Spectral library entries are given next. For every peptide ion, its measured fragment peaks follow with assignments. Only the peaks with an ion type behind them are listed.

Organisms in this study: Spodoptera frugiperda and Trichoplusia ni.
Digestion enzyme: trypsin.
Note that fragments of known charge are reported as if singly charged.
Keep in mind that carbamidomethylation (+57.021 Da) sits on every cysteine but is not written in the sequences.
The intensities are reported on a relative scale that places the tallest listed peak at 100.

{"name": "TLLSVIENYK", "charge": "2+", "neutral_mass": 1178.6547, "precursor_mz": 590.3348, "mz": [129.103, 147.113, 187.144, 215.139, 397.244, 424.221, 535.249, 553.259, 666.348, 765.409, 852.448, 965.530], "height": [3, 5, 100, 53, 6, 5, 7, 19, 25, 6, 55, 82], "ion": ["y1-H2O", "y1", "a2", "b2", "b4-H2O", "y3", "y4-H2O", "y4", "y5", "y6", "y7", "y8"]}
Certainty: 0.99

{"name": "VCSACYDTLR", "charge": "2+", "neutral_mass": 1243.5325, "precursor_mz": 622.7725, "mz": [133.043, 175.119, 220.075, 232.112, 248.068, 260.107, 301.098, 319.107, 347.138, 389.251, 400.166, 504.279, 564.233, 573.244, 667.345, 827.368, 898.410, 967.430, 985.442, 1145.472], "height": [6, 6, 3, 8, 2, 14, 4, 5, 3, 9, 1, 6, 1, 4, 15, 32, 29, 3, 100, 17], "ion": ["Imm-C(cam)", "y1", "internal CS-CO", "a2", "internal CS", "b2", "internal CSA-H2O", "internal CSA", "b3", "y3", "b4-H2O", "y4", "y9-H2O++", "y9++", "y5", "y6", "y7", "y8-H2O", "y8", "y9"]}
Certainty: 0.99